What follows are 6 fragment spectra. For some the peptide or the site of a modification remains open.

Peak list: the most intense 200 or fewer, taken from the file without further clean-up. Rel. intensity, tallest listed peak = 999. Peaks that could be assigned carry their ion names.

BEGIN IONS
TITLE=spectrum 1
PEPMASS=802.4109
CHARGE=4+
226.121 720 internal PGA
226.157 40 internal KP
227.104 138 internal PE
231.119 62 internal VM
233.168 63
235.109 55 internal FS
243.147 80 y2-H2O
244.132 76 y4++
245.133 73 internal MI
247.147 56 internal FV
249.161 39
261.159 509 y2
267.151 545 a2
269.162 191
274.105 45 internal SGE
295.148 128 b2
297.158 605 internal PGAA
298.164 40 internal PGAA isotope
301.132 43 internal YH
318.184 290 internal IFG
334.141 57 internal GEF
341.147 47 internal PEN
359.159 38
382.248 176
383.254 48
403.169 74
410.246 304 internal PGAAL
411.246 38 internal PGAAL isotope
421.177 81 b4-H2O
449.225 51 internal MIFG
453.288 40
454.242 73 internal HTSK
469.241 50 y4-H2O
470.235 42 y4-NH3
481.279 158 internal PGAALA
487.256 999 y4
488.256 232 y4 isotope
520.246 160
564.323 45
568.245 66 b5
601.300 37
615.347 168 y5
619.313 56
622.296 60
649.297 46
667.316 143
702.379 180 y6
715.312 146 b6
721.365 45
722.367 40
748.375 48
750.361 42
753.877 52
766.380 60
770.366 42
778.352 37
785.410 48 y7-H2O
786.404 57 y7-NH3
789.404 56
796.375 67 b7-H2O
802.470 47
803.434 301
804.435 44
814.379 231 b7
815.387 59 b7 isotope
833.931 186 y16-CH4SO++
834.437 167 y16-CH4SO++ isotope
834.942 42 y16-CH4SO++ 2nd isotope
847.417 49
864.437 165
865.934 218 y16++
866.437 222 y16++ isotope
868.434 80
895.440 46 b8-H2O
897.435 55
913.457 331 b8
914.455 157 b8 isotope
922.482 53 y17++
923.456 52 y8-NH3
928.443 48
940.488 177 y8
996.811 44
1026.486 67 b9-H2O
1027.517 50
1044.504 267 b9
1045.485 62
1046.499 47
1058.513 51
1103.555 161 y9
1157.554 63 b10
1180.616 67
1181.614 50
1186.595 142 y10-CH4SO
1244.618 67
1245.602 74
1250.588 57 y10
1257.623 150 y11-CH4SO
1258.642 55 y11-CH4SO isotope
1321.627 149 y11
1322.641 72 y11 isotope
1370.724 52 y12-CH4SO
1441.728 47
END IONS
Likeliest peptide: FFSGEFVVMIFGLPGAALAM(ox)YHTSKPENK via the M+2 peak
Assignment confidence: 99%
Modifications: oxidation on M20

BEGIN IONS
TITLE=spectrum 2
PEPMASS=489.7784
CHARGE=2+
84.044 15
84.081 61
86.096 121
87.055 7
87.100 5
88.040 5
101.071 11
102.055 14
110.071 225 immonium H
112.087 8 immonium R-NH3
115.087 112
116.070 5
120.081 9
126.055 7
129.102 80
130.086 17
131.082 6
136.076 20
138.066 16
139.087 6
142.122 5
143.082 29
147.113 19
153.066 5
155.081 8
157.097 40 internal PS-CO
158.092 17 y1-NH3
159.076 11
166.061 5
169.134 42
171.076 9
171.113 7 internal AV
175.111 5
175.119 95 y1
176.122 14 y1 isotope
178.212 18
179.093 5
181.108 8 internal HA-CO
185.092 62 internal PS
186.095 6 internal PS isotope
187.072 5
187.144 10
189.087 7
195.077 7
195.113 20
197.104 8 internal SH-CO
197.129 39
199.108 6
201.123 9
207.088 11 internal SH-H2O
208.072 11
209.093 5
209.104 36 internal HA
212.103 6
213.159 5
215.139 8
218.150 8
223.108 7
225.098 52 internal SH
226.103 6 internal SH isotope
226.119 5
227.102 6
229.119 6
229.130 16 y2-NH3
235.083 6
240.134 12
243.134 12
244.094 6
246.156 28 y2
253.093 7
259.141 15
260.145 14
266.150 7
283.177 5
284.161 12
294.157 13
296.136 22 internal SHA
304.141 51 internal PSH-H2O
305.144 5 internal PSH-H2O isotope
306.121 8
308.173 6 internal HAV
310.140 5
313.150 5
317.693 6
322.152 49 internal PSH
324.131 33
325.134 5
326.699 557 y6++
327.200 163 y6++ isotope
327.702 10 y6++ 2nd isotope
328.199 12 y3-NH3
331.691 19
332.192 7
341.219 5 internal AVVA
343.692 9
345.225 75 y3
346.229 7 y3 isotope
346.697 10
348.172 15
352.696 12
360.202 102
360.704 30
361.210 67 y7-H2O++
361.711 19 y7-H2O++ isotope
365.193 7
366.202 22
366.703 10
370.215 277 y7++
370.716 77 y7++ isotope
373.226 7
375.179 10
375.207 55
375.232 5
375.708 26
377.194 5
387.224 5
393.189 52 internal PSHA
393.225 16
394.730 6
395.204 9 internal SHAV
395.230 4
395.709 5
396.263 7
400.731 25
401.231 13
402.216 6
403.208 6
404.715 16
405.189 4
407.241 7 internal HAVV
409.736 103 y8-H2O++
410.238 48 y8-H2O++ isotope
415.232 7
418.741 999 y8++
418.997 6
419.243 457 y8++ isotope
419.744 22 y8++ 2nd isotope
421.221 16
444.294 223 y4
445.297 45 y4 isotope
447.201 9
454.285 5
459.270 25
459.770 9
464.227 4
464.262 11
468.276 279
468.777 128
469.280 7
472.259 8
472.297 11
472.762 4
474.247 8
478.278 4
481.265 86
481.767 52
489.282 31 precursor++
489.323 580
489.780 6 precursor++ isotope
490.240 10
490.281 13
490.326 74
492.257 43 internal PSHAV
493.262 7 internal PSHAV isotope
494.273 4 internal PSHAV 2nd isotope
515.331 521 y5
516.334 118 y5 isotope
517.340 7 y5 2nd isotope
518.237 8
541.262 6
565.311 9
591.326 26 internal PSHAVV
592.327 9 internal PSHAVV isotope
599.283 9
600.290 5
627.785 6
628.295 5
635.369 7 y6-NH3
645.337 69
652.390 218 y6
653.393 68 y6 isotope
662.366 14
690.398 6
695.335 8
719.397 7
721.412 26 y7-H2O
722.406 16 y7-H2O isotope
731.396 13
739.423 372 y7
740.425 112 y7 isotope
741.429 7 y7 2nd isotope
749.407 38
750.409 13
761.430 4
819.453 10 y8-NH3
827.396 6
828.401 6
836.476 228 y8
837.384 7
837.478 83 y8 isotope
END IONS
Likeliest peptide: (ac)-VPSHAVVAR via the M+1 peak
Assignment confidence: 90%
Modifications: acetylation on the N-terminus

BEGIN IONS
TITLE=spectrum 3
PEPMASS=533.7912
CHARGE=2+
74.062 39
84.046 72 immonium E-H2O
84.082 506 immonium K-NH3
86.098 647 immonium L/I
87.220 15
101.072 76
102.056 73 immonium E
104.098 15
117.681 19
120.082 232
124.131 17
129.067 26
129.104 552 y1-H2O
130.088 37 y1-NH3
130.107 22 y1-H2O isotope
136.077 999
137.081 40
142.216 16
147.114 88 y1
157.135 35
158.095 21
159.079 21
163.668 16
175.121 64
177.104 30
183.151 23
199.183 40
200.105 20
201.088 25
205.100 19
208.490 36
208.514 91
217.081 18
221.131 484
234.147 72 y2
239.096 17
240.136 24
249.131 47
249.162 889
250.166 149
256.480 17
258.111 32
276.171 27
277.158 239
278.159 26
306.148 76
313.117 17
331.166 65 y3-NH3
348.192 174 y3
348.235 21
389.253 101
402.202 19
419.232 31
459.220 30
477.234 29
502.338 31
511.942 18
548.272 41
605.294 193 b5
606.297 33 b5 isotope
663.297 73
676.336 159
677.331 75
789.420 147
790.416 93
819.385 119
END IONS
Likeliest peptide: KM(ox)ESILNSK via the M+1 peak
Assignment confidence: 99%
Modifications: oxidation on M2

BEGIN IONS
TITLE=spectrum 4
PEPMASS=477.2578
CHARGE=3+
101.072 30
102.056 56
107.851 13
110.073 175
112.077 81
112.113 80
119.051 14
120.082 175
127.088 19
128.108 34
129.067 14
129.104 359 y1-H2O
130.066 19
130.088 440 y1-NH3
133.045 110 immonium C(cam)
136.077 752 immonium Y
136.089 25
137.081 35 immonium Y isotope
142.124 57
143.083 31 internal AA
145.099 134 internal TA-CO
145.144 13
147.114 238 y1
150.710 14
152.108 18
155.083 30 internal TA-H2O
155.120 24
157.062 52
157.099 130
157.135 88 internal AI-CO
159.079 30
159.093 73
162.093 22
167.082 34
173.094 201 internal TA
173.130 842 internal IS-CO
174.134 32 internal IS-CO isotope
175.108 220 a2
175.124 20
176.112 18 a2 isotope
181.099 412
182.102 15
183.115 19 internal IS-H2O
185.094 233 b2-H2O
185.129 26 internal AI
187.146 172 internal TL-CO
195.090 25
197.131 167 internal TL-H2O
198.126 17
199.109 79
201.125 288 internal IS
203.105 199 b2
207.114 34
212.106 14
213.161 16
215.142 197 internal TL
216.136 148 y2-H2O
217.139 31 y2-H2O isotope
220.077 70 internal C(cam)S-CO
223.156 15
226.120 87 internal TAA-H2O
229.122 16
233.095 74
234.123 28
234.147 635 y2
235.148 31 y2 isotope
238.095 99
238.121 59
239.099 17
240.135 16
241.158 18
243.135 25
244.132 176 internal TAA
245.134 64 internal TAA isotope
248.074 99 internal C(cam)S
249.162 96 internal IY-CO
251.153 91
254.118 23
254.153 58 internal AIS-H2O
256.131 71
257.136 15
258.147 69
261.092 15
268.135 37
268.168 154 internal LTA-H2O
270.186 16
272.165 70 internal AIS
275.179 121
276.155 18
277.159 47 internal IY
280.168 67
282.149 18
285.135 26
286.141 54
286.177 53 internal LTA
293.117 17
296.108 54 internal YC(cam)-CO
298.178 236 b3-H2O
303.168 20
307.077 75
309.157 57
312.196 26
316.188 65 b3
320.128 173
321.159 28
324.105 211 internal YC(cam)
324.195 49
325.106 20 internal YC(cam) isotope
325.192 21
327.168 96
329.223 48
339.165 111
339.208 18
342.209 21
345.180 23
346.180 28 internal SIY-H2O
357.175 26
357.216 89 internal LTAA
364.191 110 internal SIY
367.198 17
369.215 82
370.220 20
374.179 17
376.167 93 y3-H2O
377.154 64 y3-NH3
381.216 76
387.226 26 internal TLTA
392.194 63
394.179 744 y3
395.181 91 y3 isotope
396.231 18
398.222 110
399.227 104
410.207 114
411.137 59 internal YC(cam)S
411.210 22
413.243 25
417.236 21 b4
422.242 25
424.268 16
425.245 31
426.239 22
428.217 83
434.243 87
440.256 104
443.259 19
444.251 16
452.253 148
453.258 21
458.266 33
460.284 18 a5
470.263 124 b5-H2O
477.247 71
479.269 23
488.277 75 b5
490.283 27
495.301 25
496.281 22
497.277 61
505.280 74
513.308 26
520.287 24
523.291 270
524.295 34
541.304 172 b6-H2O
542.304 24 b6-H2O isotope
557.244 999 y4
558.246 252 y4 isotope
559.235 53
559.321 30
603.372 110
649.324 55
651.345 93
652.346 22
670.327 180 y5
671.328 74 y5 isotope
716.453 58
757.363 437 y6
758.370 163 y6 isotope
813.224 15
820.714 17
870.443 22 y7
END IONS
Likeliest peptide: TTLTAAISIYC(cam)SK via the M+1 peak
Assignment confidence: 99%
Modifications: carbamidomethylation on C11

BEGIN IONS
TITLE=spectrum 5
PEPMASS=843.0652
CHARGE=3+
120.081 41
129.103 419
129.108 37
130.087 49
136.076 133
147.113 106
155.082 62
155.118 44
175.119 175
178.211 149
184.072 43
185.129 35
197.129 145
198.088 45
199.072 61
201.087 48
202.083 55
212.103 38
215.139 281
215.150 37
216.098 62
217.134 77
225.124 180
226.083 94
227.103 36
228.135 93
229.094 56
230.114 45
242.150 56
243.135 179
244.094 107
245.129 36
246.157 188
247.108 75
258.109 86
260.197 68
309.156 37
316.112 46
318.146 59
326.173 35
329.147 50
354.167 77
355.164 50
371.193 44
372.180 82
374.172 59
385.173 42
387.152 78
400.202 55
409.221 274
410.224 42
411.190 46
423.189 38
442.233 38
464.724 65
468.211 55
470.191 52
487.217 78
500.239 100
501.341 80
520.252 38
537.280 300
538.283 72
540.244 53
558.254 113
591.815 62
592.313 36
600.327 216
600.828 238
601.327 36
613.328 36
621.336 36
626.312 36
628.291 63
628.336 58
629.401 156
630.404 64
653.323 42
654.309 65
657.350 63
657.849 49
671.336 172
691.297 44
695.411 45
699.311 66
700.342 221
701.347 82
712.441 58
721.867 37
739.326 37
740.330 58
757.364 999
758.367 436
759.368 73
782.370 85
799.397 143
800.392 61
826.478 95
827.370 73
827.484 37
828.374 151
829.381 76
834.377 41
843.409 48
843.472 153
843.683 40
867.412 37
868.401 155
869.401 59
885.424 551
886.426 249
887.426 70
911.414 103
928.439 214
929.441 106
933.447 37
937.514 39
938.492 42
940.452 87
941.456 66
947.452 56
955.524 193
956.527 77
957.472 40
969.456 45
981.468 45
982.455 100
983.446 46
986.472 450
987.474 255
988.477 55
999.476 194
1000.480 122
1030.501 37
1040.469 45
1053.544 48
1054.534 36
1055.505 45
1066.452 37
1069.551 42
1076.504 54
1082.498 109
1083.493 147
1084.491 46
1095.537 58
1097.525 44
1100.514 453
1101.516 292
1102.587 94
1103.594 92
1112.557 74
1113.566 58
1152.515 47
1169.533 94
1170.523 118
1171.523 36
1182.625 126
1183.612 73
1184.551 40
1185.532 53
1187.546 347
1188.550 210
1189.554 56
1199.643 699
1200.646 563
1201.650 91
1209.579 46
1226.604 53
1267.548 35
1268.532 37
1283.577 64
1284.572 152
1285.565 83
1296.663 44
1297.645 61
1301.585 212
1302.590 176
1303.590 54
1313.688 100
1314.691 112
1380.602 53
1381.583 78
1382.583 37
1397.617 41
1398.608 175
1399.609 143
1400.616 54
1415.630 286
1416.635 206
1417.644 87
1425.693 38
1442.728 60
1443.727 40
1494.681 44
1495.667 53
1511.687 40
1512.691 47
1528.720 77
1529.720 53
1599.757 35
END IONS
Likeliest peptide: no peptide assigned

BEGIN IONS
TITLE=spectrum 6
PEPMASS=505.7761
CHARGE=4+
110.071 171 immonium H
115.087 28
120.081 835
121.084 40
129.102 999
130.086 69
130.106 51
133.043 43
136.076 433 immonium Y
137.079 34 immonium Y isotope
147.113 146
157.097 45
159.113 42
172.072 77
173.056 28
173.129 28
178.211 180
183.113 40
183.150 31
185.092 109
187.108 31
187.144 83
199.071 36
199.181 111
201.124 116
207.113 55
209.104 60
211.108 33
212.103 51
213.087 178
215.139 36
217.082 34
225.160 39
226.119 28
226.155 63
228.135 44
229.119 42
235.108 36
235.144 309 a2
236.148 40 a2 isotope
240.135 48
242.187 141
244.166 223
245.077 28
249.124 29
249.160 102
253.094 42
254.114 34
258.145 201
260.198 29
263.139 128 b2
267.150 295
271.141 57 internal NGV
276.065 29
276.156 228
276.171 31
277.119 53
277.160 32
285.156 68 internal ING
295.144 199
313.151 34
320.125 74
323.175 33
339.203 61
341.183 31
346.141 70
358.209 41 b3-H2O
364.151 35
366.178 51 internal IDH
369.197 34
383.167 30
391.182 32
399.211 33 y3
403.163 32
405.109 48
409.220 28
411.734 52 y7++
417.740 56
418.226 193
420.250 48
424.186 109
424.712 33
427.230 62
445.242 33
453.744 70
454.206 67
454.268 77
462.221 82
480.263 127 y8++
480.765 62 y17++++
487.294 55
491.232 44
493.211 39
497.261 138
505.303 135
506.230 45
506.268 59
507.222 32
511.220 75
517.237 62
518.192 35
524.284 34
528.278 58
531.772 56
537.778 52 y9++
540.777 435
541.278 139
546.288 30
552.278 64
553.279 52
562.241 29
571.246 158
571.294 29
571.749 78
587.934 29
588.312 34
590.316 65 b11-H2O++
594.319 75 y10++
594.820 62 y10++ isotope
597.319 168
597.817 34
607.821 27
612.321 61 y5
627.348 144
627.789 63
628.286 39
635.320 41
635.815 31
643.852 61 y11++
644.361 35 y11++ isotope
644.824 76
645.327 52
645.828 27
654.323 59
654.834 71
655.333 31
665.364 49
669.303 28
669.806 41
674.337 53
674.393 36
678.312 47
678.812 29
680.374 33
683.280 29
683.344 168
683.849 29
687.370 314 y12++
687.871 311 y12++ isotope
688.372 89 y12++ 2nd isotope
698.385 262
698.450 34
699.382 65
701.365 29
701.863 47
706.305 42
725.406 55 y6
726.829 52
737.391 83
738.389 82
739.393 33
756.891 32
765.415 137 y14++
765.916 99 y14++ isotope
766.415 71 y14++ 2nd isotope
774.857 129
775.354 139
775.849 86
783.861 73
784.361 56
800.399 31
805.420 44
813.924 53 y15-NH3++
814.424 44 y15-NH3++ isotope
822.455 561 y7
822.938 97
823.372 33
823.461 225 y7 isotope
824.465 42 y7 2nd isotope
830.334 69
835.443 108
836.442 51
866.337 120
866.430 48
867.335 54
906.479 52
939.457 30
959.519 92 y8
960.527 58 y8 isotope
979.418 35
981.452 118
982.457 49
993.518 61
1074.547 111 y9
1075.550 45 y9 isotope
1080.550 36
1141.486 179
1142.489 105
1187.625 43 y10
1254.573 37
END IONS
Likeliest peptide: VYINGVSVIDHPINVHSR via the M+1 peak
Assignment confidence: 90%
Modifications: none

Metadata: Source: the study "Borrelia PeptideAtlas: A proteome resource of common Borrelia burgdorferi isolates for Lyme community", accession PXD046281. organism=Borreliella burgdorferi. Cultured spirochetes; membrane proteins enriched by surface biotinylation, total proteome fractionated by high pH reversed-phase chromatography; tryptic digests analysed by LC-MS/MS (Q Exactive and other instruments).